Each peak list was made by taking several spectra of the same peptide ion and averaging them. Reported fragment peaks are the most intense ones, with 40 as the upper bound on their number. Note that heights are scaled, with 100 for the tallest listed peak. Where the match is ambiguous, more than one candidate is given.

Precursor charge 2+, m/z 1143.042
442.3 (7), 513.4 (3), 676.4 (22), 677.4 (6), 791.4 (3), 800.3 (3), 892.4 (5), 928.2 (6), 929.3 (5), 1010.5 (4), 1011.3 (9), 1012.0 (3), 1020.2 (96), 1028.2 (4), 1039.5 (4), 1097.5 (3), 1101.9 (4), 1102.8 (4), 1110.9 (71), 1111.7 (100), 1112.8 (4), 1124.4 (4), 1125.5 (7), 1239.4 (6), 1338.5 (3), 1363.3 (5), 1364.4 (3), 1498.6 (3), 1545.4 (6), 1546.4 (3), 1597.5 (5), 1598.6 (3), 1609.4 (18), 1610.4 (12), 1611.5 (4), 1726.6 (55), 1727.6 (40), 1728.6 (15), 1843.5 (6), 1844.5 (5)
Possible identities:
1. M[Oxidation]VPSKPMC[Carbamidomethyl]VEAFTDYAPLGR (0.99)
Modified residues: oxidation on M1 and carbamidomethylation on C8 | Chemical formula: C100H157N25O30S3 | Theoretical neutral mass: 2284.0690 Da | Matched intensity: 54% | Cleavages seen: 11 of 19
Annotation:
442.3 → y4
513.4 → y5
676.4 → y6
677.4 → y6 isotope
791.4 → y7
892.4 → y8
1011.3 → y18-H2O++ or y18-NH3++
1020.2 → y18++
1028.2 → b9-H2O
1039.5 → y9
1239.4 → y11
1338.5 → y12
1498.6 → y13
1609.4 → b14
1610.4 → b14 isotope
1726.6 → y15
1727.6 → y15 isotope
1843.5 → b16
1844.5 → b16 isotope

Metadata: Taxon: Schizosaccharomyces pombe. Which fragmentation method? CID. The fragment scans are low resolution (about ±0.5 m/z).